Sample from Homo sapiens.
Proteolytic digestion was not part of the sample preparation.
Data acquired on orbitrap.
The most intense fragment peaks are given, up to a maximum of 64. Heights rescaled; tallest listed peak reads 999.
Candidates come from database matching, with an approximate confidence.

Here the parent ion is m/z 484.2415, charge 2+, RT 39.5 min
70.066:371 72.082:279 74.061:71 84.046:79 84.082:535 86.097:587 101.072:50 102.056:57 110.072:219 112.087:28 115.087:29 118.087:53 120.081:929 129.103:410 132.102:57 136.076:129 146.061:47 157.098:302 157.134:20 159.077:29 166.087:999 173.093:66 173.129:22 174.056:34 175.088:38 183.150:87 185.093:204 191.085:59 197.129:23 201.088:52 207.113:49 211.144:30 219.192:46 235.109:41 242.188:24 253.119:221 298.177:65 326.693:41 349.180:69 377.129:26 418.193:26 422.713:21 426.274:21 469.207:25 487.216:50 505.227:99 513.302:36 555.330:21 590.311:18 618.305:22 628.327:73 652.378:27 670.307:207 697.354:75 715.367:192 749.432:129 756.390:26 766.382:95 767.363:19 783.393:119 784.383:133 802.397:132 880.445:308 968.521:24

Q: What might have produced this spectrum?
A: SPIKSDSSF
Match probability: 99%

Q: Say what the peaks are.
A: 70.066 = imm P | 84.082 = imm K-NH3 | 86.097 = imm L/I | 120.081 = imm F | 157.098 = a2 | 166.087 = y1 | 183.150 = internal-PI-CO | 185.093 = b2 | 211.144 = internal-PI | 235.109 = y2-H2O | 242.188 = internal-IK | 253.119 = y2 | 298.177 = b3 | 349.180 = b7-H2O^2 | 377.129 = internal-SDSS | 418.193 = internal-KSDS | 426.274 = b4 | 513.302 = b5 | 628.327 = b6 | 670.307 = y6 | 697.354 = b7-H2O | 715.367 = b7 | 783.393 = y7 | 784.383 = b8-H2O | 802.397 = b8 | 880.445 = y8